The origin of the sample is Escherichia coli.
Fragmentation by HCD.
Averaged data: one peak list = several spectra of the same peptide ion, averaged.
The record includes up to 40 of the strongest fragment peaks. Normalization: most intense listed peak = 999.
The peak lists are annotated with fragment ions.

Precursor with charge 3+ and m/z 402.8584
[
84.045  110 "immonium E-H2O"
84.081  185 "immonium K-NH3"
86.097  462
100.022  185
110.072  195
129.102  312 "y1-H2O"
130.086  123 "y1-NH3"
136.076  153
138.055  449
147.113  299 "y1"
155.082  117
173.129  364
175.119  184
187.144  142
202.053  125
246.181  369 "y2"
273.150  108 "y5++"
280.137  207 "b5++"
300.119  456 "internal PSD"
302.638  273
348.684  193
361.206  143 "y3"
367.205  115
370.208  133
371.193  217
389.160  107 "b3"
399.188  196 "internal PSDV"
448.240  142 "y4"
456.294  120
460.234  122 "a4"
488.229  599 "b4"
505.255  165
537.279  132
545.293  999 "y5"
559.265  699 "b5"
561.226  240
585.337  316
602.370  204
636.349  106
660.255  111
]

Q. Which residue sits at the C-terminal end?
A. It is lysine (K).

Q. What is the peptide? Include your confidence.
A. RCEVACPSDVK - 99%

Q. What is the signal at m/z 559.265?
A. You are looking at b5 at m/z 559.265, which corresponds to the first 5 residues (RCEVA), charge 1+.

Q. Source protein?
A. Anaerobic glycerol-3-phosphate dehydrogenase subunit C (glpC, P0A996), residues 61 to 71.